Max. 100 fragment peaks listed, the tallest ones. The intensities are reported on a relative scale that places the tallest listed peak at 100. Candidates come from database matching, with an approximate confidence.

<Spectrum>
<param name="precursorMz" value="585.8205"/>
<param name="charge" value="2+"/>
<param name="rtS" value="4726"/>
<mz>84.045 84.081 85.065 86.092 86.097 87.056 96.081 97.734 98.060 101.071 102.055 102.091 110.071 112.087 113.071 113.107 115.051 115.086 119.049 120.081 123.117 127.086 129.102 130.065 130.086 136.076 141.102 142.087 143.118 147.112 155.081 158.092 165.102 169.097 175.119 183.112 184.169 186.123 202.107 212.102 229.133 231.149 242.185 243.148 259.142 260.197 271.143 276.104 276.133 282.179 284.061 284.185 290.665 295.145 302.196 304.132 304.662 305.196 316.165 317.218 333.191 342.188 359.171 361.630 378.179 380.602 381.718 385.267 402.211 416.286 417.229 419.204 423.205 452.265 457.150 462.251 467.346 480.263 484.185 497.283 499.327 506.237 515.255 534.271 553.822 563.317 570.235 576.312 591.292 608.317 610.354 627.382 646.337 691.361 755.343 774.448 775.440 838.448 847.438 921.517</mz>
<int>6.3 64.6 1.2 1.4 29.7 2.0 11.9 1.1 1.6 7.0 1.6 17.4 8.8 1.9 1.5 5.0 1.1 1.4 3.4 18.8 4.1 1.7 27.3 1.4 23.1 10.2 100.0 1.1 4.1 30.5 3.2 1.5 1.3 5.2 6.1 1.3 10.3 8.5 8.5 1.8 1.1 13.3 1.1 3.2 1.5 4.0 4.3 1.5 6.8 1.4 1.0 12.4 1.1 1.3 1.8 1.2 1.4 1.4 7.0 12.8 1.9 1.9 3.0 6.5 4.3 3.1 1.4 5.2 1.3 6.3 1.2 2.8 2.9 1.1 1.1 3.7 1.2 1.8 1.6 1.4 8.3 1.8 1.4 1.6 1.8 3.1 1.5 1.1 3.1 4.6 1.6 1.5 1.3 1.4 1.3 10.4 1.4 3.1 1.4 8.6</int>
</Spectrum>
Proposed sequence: [+57.0215]-KFFQM[+15.9949]VGLK (prob. 0.65) / K[+57.0215]FFQM[+15.9949]VGLK (prob. 0.20)
The site of the modification is ambiguous.
Source protein: Parvalbumin alpha (Pvalb, P32848) | Position in protein: 29-37 | Organism: Mus musculus | Observed mass: 1169.626 Da
Assignments for the first candidate: 84.045 is Imm-Q-NH3, 84.081 is Imm-K-NH3, 86.097 is Imm-L/I, 101.071 is Imm-Q, 120.081 is Imm-F, 129.102 is y1-H2O, 130.086 is y1-NH3, 147.112 is y1, 186.123 is b1, 242.185 is y2-H2O, 260.197 is y2, 304.132 is M[+15.9949]VG internal, 304.662 is b4^2, 305.196 is a2, 316.165 is b2-NH3, 317.218 is y3, 333.191 is b2, 378.179 is b5^2, 416.286 is y4, 419.204 is b6-NH3^2, 452.265 is a3, 462.251 is b3-H2O, 480.263 is b3, 553.822 is precursor-CH4SO^2, 563.317 is y5, 570.235 is FFQM[+15.9949] internal, 591.292 is b4-NH3, 608.317 is b4, 627.382 is y6-CH4SO, 774.448 is y7-CH4SO, 838.448 is y7, 847.438 is b7-CH4SO, 921.517 is y8-CH4SO

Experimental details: Material from Mus musculus was analysed. Sample details: material: quadriceps muscle; genotype: CARM1 muscle knockout; extract: monomethyl arginine immunoaffinity enrichment. Protease used: trypsin. Measured on Q Exactive HF (HCD).